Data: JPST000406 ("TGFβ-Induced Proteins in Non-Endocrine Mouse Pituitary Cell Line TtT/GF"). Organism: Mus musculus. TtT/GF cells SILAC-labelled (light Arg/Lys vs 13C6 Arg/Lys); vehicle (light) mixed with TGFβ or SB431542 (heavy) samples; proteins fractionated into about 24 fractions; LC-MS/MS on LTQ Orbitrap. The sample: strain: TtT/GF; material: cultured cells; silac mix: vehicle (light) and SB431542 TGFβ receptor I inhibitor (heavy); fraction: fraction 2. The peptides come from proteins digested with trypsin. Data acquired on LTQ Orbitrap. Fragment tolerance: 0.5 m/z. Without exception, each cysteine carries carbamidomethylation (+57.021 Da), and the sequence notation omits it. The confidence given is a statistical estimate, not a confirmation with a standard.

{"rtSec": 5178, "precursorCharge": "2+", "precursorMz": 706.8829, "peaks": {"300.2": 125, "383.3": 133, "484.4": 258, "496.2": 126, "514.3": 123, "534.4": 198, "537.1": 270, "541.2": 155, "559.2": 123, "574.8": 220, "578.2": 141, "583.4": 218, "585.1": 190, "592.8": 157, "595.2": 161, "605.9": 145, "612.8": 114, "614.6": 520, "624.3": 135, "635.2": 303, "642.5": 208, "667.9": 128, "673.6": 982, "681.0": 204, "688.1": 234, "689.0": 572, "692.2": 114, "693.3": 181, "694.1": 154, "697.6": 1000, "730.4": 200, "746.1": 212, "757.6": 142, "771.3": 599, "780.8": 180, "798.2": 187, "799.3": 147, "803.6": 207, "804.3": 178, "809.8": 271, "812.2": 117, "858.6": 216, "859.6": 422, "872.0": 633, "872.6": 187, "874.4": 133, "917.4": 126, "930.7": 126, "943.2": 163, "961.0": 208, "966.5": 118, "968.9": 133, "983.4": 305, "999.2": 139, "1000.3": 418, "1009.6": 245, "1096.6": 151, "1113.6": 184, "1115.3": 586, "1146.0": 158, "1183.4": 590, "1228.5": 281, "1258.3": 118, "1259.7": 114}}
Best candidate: LALDGATWADVFK(+6.02) - confident, 99%
Elemental formula: C60[13C]6H99N15O19
Calculated mass: 1411.7443 Da
Share of listed intensity explained: 29%
Precursor neutral mass: 1411.751 Da
Order taken from the database: L1-A2, D10-V11, F12-K13
Fragment annotation:
| m/z | ion |
|---|---|
| 300.2 | y2 +FK(+6.02) |
| 514.3 | y4 +DV |
| 585.1 | y5 +A |
| 771.3 | y6 +W |
| 943.2 | y8 +AT |
| 1000.3 | y9 +G |
| 1115.3 | y10 +D |
| 1228.5 | y11 +L |
| 614.6 | y11++ |
| 541.2 | b6 |
| 1113.6 | b11 |
| 496.2 | y4-H2O |
| 624.3 | b7-H2O |
| 697.6 | parent-H2O++ |